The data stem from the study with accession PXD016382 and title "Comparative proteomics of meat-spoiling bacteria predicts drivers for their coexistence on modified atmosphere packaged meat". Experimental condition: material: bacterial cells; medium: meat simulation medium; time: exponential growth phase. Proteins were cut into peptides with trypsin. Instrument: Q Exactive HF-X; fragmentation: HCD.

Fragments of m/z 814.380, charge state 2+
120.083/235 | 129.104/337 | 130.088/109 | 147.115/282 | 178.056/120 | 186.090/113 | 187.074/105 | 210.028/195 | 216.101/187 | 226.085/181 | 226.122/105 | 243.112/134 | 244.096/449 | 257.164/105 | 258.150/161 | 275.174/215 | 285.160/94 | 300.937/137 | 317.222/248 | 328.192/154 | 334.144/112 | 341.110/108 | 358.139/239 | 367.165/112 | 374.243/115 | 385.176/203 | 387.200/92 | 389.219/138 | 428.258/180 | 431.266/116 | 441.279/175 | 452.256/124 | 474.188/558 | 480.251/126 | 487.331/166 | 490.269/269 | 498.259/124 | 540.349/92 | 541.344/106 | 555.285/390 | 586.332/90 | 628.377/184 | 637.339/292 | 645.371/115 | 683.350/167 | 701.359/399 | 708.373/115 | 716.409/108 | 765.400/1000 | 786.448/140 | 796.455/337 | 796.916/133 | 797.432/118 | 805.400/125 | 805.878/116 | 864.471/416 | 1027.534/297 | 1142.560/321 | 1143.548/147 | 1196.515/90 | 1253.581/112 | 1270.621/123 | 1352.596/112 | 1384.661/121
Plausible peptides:
#1 NENQDYVGAFTNQK	confident, 99%
Modifications: none | Monoisotopic mass: 1626.7274 Da | Bonds covered: 12 of 13 | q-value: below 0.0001 | Stretches of unproven order: N1-E2
Interpreted peaks:
120.08,imm(F)
129.10,y1-H2O
130.09,y1-NH3
147.12,y1
216.10,a2
226.09,b2-H2O
243.11,internal NQ
244.10,b2
257.16,y2-H2O
258.15,y2-NH3
275.17,y2
341.11,b3-NH3
358.14,b3
389.22,y3
490.27,y4
637.34,y5
708.37,y6
765.40,y7
864.47,y8
1027.53,y9
1142.56,y10
1270.62,y11
1384.66,y12